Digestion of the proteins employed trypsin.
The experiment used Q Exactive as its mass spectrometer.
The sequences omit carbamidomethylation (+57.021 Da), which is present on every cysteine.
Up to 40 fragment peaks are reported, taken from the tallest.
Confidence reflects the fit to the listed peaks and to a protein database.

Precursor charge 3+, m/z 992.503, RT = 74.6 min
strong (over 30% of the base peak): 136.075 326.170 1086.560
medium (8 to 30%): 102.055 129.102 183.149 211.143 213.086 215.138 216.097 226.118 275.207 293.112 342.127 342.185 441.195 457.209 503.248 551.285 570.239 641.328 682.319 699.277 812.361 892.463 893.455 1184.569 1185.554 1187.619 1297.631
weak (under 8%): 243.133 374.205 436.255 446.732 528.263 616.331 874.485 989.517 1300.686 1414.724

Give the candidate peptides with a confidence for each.
MPLDPQPIYELYTNLTPDEVEELKK (confidence 95%)

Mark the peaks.
102.055: imm. E; 129.102: y(1)-H2O; 136.075: imm. Y; 183.149: int. PL-CO; 211.143: int. PL; 213.086: int. DP; 215.138: int. LT; 216.097: int. TN; 226.118: int. PQ; 243.133: int. EL; 275.207: y(2); 293.112: int. YE; 326.170: int. PLD; 342.127: int. PDE; 342.185: b(3); 374.205: int. PIY; 436.255: int. PQPI; 441.195: int. PDEV; 457.209: b(4); 503.248: int. PIYE; 570.239: int. PDEVE; 616.331: int. PIYEL; 682.319: b(6); 699.277: int. PDEVEE; 874.485: y(7); 892.463: b(8); 989.517: y(8); 1086.560: y(9); 1184.569: b(10); 1187.619: y(10); 1297.631: b(11); 1300.686: y(11); 1414.724: y(12)